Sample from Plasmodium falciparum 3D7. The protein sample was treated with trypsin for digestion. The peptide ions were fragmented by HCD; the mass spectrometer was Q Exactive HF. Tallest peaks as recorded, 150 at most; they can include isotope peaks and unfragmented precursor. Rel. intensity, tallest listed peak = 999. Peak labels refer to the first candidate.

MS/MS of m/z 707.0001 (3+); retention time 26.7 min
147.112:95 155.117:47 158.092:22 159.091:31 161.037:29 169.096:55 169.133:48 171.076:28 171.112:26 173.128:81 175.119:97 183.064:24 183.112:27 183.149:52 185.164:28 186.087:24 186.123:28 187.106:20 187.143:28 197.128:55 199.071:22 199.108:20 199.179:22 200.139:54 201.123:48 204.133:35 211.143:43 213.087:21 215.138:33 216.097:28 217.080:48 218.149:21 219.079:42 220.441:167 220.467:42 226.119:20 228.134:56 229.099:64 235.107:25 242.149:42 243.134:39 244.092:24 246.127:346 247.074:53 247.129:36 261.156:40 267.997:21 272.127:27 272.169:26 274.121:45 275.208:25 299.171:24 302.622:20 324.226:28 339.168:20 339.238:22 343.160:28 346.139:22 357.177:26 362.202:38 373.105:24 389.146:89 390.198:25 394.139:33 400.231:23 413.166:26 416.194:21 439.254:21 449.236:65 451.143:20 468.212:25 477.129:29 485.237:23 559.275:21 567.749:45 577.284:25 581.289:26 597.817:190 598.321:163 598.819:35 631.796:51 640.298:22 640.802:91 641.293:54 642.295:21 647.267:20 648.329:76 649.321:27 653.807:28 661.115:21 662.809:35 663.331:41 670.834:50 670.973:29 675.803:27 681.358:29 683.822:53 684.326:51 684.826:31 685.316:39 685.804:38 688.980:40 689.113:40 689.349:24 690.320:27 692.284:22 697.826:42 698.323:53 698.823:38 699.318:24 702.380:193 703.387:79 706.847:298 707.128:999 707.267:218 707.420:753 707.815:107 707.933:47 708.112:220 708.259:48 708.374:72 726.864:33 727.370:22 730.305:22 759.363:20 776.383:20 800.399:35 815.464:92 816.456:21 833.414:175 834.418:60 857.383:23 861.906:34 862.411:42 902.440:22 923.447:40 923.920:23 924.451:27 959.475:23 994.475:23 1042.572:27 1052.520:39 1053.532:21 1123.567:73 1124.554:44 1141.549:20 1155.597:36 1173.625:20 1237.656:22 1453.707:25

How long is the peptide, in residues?
17 residues.

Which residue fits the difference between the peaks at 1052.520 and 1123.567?
The gap comes to 71.047. The residue that fits is alanine (A), residue mass 71.037.

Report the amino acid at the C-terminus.
Lysine, K.

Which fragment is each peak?
ion	m/z
y1+ +K	147.11
y2+ +K	275.21
y5+ +ENY	681.36
y8+ +ENK	1052.52
y9+ +A	1123.57
y12++ +SEL	726.86
y13++ +F	800.40
y15++ +DM	923.45
b2+ +C[Carbamidomethyl]L	274.12
b3+ +D	389.15
y5-H2O+	663.33
a2+	246.13
a2+ 13C	247.13
y12++ 13C	727.37
y8+ 13C	1053.53

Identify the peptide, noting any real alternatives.
C[Carbamidomethyl]LDMFSELAENKENYKK
P(correct): 99%